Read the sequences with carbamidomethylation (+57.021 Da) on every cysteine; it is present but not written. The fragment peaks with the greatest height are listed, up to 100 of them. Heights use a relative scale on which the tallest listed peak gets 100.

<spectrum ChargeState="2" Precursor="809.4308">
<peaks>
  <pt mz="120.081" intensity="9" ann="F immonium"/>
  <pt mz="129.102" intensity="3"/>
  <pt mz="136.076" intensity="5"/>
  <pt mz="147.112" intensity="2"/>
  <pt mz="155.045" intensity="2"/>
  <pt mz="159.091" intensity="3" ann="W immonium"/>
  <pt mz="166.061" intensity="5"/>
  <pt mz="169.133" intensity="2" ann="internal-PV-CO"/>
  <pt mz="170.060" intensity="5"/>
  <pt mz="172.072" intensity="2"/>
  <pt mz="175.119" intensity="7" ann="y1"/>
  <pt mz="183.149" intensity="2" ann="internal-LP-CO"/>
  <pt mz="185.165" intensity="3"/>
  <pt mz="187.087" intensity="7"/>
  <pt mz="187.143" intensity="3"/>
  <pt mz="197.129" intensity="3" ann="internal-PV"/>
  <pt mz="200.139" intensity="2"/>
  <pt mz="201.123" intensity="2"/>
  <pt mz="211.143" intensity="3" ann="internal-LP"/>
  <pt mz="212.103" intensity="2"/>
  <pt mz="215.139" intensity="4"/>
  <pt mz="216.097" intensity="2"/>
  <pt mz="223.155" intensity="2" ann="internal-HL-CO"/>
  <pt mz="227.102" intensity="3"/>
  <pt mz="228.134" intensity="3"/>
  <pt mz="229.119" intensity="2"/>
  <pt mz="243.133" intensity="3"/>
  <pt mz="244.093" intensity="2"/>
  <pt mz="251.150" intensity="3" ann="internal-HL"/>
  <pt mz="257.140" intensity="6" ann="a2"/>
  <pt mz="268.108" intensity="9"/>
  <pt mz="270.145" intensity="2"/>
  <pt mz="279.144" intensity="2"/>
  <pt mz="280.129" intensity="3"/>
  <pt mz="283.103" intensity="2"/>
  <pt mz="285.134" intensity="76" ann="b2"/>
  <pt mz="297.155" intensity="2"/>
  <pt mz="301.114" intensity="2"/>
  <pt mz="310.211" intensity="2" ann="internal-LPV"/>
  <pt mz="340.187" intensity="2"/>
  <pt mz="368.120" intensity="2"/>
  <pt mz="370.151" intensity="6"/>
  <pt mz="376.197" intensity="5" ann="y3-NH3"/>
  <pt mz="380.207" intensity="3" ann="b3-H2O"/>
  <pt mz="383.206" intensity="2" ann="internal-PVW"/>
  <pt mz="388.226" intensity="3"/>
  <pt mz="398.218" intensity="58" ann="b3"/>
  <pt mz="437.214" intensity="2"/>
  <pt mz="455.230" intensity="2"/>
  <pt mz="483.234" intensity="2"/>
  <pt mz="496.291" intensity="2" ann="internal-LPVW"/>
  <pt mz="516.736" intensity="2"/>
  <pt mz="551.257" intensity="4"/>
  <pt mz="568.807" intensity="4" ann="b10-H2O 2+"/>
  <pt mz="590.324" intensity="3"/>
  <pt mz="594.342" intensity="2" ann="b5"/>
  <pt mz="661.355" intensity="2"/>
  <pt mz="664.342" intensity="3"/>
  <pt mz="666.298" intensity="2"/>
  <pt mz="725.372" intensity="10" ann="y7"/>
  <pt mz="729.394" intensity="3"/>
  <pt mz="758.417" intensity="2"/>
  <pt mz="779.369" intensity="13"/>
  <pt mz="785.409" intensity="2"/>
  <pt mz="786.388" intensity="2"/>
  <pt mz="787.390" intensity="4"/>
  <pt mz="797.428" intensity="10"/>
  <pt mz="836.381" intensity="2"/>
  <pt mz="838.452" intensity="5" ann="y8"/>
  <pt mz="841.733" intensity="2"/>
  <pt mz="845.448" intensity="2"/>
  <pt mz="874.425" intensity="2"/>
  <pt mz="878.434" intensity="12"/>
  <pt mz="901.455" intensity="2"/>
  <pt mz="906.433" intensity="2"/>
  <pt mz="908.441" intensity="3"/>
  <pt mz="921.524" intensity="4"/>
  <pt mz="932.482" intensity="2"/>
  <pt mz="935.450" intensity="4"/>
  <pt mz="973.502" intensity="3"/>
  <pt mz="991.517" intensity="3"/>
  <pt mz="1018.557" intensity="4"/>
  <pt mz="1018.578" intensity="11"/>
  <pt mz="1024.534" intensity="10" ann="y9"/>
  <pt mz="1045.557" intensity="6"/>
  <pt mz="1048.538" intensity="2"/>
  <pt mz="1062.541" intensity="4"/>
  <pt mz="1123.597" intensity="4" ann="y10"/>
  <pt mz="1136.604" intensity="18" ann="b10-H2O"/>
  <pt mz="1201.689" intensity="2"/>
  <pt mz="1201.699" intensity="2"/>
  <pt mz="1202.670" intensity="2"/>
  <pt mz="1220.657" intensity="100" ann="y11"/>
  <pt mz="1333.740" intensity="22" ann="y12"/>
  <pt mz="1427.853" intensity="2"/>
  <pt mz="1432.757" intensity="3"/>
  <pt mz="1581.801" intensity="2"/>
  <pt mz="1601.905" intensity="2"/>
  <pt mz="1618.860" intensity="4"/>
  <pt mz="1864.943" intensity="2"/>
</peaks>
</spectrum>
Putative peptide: FHLPVWLGFGAAFR
Chance of being right: 99%
PTMs: none
Molecular formula: C82H112N20O15
Monoisotopic mass: 1616.8616 Da
Precursor mass error: -9.0 ppm
Matched intensity: 59%
Order not shown by the fragments: F1-H2, G8-F13

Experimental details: The sample analysed here came from Arabidopsis thaliana. Protein cleavage by trypsin. The peptides were measured on Q Exactive HF. Where isotope peaks gave a fragment's charge, it was converted to its singly charged m/z.